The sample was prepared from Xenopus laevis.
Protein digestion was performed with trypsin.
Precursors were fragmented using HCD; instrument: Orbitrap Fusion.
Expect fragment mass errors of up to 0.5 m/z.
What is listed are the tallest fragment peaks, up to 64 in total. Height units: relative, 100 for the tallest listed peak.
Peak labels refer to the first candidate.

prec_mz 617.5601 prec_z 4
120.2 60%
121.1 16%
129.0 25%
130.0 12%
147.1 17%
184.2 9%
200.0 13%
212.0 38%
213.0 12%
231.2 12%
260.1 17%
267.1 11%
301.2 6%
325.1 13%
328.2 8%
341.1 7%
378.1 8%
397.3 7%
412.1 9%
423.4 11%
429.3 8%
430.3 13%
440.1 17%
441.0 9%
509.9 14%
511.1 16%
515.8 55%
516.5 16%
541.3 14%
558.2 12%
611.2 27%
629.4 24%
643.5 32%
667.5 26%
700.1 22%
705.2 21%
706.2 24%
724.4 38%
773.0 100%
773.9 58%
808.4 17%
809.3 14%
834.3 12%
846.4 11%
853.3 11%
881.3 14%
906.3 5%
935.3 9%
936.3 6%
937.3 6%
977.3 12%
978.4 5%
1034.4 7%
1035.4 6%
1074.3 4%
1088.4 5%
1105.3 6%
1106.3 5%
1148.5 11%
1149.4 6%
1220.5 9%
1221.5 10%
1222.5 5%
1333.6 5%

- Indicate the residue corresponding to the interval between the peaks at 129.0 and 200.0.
  Subtraction gives 71.0, which matches the residue mass of alanine (A) (71.0).

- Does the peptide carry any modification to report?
  No, none.

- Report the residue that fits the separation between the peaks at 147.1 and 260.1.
  Spacing 113.0 -> leucine or isoleucine (L/I), residue mass 113.1.

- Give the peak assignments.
  - y1 +K, 147.1
- y2 +I, 260.1
- y3 +H, 397.3
- y4 +N, 511.1
- y7 +HVV, 846.4
- y8 +M, 977.3
- y10 +DQ, 1220.5
- y11 +I, 1333.6
- y11 2+, 667.5
- y12 2+ +N, 724.4
- y13 2+ +P, 773.0
- y13 3+, 515.8
- y14 2+ +A, 808.4
- b2 +AG, 129.0
- b3 +A, 200.0
- b4 +Q, 328.2
- b5 +T, 429.3
- b6 +E, 558.2
- b7 +F, 705.2
- b5-NH3, 412.1
- b8-H2O, 834.3
- b9-NH3, 906.3
- imm(F), 120.2
- y8 isotope, 978.4

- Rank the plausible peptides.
  AGAQTEFFAPNIDQMHVVNHIK - high, 99%

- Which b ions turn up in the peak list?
  b2, b3, b4, b5, b6 and b7.

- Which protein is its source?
  DJ-1/PfpI domain-containing protein (XELAEV_18038698mg, A0A974C6H4), residues 33 to 54.

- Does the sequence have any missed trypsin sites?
  No.

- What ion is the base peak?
  m/z 773.0 represents y13 2+, namely the last 13 residues (PNIDQMHVVNHIK), charge 2+.